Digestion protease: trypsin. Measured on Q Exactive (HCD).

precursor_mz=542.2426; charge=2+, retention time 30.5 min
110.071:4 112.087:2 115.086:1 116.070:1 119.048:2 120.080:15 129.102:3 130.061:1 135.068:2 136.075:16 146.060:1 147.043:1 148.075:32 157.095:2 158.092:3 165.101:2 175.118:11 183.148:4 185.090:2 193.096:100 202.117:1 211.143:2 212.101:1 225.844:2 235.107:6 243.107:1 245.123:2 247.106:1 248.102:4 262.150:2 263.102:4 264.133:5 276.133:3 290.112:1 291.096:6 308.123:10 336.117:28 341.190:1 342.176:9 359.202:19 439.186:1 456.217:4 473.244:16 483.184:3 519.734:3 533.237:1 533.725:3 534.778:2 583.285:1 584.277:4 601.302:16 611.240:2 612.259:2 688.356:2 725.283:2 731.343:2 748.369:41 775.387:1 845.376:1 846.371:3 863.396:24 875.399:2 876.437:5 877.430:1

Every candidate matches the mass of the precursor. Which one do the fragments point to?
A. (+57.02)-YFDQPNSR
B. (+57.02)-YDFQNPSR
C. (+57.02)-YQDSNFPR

B - (+57.02)-YDFQNPSR. Compare the matched b and y ions: 7 for A, 11 for B and 2 for C.

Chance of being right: 85%
Peaks accounted for:
175.118  y1
262.150  y2
359.202  y3
473.244  y4
601.302  y5
748.369  y6
863.396  y7
336.117  b2
483.184  b3
611.240  b4
725.283  b5
158.092  y1-NH3
245.123  y2-NH3
341.190  y3-H2O
342.176  y3-NH3
456.217  y4-NH3
584.277  y5-NH3
731.343  y6-NH3
846.371  y7-NH3
193.096  a1
308.123  a2
533.237  prec-H2O^2
533.725  prec-NH3^2
157.095  int. PS-CO
185.090  int. PS
212.101  int. NP
235.107  int. DF-CO
243.107  int. QN
263.102  int. DF
276.133  int. FQ
112.087  Imm-R-NH3
120.080  Imm-F
136.075  Imm-Y